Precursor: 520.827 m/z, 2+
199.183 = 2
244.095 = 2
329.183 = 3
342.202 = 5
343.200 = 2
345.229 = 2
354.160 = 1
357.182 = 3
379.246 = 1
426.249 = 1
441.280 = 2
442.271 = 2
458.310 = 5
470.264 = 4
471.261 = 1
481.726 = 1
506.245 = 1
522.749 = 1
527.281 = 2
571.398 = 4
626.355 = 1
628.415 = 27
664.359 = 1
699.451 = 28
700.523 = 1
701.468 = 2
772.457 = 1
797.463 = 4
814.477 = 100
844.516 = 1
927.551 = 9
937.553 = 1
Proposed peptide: LIDAGIIGIR
Reliability: confident, 99%
Modified residues: none; Theoretical neutral mass: 1039.6390 Da; Backbone bonds with an ion: 7 of 9; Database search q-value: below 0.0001
Assignments: 814.477 [y8], 699.451 [y7], 628.415 [y6], 927.551 [y9], 342.202 [b3], 458.310 [y4], 470.264 [b5], 797.463 [y8-NH3], 571.398 [y5], 244.095 [internal DAG], 345.229 [y3], 441.280 [y4-NH3], 199.183 [a2]

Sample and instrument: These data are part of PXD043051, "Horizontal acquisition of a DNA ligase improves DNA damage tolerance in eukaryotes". The sample derives from Adineta vaga. The sample: material: whole animal soluble protein extract. Protease: trypsin. The peptides were measured on timsTOF Pro.